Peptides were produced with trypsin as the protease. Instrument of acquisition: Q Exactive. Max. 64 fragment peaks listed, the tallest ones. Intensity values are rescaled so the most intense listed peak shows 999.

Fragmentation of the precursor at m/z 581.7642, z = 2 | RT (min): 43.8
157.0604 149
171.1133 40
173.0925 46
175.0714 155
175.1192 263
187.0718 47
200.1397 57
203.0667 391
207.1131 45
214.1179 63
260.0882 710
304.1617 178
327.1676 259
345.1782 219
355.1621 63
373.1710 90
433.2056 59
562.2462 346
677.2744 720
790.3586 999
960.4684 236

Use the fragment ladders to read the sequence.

Neutral mass 1161.514 Da (precursor m/z 581.7642, 2+).

Series: y; read from: C-terminus; start: water plus a proton (19.018):
y1 175.1192: +156.1014 = R
y2 304.1617: +129.0425 = E
y3 433.2056: +129.0439 = E
y4 562.2462: +129.0406 = E
y5 677.2744: +115.0282 = D
y6 790.3586: +113.0842 = L/I
y8 960.4684: +170.1098 = possibly A + V, or G + L/I (order not shown)
From the end of the y ladder to the whole peptide (MH+): 202.05 = possibly D + S (order not shown)

In the b series, reading runs from the N-terminus and begins at a proton (1.007):
b2 203.0667: +202.0594 = possibly A + M, or D + S (order not shown)
b3 260.0882: +57.0215 = G
b4 373.1710: +113.0828 = L/I

Combined: <202.0594>GLLDEEER. These steps give only the mass of each gap. L is written for L/I.

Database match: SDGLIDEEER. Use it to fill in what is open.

202.0594 Da is SD, whose residues add up to 202.059.
Whole peptide: calculated 1161.515 Da, measured 1161.514.

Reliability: very strong
Ion assignments: int GL = 171.1133 | a(2) = 175.0714 | y(1) = 175.1192 | b(2) = 203.0667 | b(3) = 260.0882 | y(2) = 304.1617 | a(4) = 345.1782 | b(4)-18 = 355.1621 | b(4) = 373.1710 | y(3) = 433.2056 | y(4) = 562.2462 | y(5) = 677.2744 | y(6) = 790.3586 | y(8) = 960.4684